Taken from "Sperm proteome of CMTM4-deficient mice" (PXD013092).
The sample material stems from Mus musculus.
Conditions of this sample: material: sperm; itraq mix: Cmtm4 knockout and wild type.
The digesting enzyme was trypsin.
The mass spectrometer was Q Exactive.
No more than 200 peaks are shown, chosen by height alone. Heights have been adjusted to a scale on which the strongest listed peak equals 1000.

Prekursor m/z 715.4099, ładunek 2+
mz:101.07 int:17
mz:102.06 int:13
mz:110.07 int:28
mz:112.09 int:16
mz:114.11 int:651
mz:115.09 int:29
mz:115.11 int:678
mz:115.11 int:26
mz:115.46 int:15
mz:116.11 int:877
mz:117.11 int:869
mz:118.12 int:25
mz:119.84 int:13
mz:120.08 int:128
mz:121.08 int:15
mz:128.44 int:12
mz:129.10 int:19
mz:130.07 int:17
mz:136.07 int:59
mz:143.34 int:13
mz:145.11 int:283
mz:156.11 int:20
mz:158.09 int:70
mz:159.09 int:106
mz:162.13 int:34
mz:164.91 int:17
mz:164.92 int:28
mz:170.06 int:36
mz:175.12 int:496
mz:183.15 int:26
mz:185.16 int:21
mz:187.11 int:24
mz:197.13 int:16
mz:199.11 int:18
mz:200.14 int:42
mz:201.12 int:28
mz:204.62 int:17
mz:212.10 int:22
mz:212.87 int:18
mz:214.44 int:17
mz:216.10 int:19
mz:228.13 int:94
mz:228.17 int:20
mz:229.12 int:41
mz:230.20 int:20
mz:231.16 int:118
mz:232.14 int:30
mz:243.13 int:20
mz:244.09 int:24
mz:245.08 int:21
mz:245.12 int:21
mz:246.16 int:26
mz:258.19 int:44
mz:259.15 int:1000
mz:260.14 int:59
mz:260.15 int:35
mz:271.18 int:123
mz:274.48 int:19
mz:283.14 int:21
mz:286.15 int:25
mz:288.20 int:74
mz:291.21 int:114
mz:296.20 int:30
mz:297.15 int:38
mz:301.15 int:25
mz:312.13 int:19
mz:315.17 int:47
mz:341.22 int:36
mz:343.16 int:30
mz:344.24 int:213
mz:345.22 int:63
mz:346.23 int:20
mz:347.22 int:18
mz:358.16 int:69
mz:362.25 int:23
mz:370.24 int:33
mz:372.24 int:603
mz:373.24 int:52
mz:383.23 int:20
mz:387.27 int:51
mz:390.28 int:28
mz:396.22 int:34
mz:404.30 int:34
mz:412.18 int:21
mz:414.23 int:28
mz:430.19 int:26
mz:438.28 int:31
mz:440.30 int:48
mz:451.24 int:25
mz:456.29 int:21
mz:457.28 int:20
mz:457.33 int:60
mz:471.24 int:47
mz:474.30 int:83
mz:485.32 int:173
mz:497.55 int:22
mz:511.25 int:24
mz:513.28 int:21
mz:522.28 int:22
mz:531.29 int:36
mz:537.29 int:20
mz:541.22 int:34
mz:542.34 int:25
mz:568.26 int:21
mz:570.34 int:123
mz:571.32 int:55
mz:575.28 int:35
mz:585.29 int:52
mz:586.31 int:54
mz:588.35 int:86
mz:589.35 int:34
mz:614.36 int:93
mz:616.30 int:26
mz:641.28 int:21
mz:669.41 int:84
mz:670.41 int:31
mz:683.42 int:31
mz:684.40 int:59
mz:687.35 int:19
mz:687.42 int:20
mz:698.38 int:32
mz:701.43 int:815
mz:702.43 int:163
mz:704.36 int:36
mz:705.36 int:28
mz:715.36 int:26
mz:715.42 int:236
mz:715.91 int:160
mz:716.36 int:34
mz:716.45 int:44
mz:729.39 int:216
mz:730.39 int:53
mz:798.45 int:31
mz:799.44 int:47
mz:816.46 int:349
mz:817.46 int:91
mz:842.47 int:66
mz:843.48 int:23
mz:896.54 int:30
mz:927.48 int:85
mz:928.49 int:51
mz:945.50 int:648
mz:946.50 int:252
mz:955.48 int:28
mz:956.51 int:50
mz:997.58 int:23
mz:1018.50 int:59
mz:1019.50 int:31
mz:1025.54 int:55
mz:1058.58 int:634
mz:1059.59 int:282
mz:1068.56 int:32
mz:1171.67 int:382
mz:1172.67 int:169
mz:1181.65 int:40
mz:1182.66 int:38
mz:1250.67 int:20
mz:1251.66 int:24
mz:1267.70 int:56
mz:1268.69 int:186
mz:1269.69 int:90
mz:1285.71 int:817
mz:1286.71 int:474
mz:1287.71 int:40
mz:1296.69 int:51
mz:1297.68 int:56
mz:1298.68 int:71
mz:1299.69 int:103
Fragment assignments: y1 +R at 175.12 | y2 +I at 288.20 | y3 +V at 387.27 | y4 +S at 474.30 | y5 +N at 588.35 | y6 +L at 701.43 | y7 +D at 816.46 | y8 +E at 945.50 | y9 +I at 1058.58 | y10 +I at 1171.67 | b1 +[iTRAQ4plex]-N at 259.15 | b2 +I at 372.24 | b3 +I at 485.32 | b4 +E at 614.36 | b5 +D at 729.39 | b6 +L at 842.47 | b7 +N at 956.51 | y1-NH3 at 158.09 | y2-NH3 at 271.18 | y3-NH3 at 370.24 | y4-H2O at 456.29 | y4-NH3 at 457.28 | y5-H2O at 570.34 | y5-NH3 at 571.32 | y6-H2O at 683.42 | y6-NH3 at 684.40 | y7-H2O at 798.45 | y7-NH3 at 799.44 | y8-H2O at 927.48 | b8-H2O at 1025.54 | a1 at 231.16 | a2 at 344.24 | a3 at 457.33 | int. SV at 187.11 | int. LN-CO at 200.14 | int. DL-CO at 201.12 | int. LN at 228.13 | int. DL at 229.12 | int. IE at 243.13 | int. ED at 245.08 | int. NSV-H2O at 283.14 | int. LNS-H2O at 297.15 | int. NSV at 301.15 | int. LNS at 315.17 | int. DLN at 343.16 | int. IED at 358.16 | int. LNSV at 414.23 | int. DLNS at 430.19 | int. IIED at 471.24 | imm. E at 102.06 | imm. R-NH3 at 112.09 | cleaved tag at 145.11 | reporter at 114.11 | reporter at 115.11 | reporter at 115.11 | reporter at 116.11 | reporter at 117.11 | reporter+i at 118.12 | b1+i at 260.15 | b2+i at 373.24 | y5+i at 589.35 | y6+i at 702.43 | b5+i at 730.39 | y7+i at 817.46 | b6+i at 843.48 | y8-H2O+i at 928.49 | y8+i at 946.50 | y9+i at 1059.59 | y10+i at 1172.67
Suggested sequence: [iTRAQ4plex]-NIIEDLNSVIR
Estimated probability: 0.99
Elemental formula: C59[13C]3H108N17[15N]O20 | Calculated mass: 1428.8058 Da | Precursor mass error: -0.4 ppm | Share of listed intensity explained: 71% | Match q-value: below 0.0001 | From protein: Cilia- and flagella-associated protein 43 (Cfap43, E9Q7R9) | Location: 1484-1494 | Organism: Mus musculus | Measured neutral mass: 1428.805 Da | Stretches of unproven order: none